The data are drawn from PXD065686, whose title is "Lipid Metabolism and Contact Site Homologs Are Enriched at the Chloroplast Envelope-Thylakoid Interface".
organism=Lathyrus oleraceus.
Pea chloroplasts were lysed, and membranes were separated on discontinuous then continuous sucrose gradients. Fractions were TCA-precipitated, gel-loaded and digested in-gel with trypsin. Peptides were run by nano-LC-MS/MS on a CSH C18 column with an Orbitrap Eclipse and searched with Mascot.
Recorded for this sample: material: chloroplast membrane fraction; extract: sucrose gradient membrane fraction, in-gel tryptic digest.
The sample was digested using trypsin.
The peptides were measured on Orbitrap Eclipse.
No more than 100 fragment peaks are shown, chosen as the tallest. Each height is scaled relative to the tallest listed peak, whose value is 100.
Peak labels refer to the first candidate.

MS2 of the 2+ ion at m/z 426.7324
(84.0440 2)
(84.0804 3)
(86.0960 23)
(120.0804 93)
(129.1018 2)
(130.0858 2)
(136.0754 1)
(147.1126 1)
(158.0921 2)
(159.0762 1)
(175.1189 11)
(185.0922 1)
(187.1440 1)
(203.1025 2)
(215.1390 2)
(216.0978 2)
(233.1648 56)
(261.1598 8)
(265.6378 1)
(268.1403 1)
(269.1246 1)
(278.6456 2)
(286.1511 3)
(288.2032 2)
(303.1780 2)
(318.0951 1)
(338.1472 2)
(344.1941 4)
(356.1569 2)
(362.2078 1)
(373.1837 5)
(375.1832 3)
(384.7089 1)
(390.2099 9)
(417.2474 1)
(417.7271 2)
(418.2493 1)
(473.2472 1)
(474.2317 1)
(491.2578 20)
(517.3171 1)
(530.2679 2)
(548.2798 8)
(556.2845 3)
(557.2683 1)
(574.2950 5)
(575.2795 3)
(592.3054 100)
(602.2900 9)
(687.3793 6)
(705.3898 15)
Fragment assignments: y1 +R at 175.1189 | y2 +Q at 303.1780 | y3 +S at 390.2099 | y4 +T at 491.2578 | y5 +T at 592.3054 | y6 +L at 705.3898 | b2 +FL at 261.1598 | b3 +T at 362.2078 | y1-NH3 at 158.0921 | y2-NH3 at 286.1511 | y3-NH3 at 373.1837 | y4-H2O at 473.2472 | y4-NH3 at 474.2317 | y5-H2O at 574.2950 | y5-NH3 at 575.2795 | y6-H2O at 687.3793 | b3-H2O at 344.1941 | a2 at 233.1648 | precursor-H2O²⁺ at 417.7271 | internal TT-H2O at 185.0922 | internal LT-CO at 187.1440 | internal TT at 203.1025 | internal LT at 215.1390 | internal SQ at 216.0978 | Imm-Q-NH3 at 84.0440 | Imm-L/I at 86.0960 | Imm-F at 120.0804
First choice: FLTTSQR
Conf.: 99%
PTMs: none
Chemical formula: C37H61N11O12
Theoretical neutral mass: 851.4501 Da
Precursor error: +0.2 ppm
Cleavages seen: 6 of 6
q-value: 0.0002
Observed mass: 851.450 Da
Order not fixed by the main ion series: none